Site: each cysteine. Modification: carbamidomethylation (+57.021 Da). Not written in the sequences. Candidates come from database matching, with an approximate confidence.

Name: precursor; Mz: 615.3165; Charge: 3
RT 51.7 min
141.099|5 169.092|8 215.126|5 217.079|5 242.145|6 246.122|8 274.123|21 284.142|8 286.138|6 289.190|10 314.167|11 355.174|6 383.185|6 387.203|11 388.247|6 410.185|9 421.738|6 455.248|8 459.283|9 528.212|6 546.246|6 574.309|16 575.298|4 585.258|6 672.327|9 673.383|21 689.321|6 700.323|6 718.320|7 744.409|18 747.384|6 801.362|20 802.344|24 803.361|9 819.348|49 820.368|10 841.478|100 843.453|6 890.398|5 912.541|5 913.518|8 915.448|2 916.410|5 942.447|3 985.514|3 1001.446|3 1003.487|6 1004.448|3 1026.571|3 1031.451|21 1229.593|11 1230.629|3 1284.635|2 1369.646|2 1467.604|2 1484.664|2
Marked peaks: 289.19: y3 +AAK | 388.25: y4 +V | 459.28: y5 +A | 574.31: y6 +D | 673.38: y7 +V | 744.41: y8 +A | 841.48: y9 +P | 912.54: y10 +A | 274.12: b2 +CI | 387.20: b3 +I | 718.32: b6 +TDD | 819.35: b7 +T | 1003.49: b9 +LA | 585.26: b5-H2O | 700.32: b6-H2O | 801.36: b7-H2O | 246.12: a2 | 217.08: internal-TD | 242.15: internal-AVA | 286.14: internal-AVD | 383.19: internal-PAVD
Sequence: CIITDDTLAPAVDAVAAK
Confidence in the match: 0.99
Not ruled out: -
Modifications: only the fixed ones | Backbone bonds with an ion: 12 of 17 | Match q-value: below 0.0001 | Order not fixed by the main ion series: C1-I2, T4-D6, A16-K18

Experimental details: Digested with trypsin.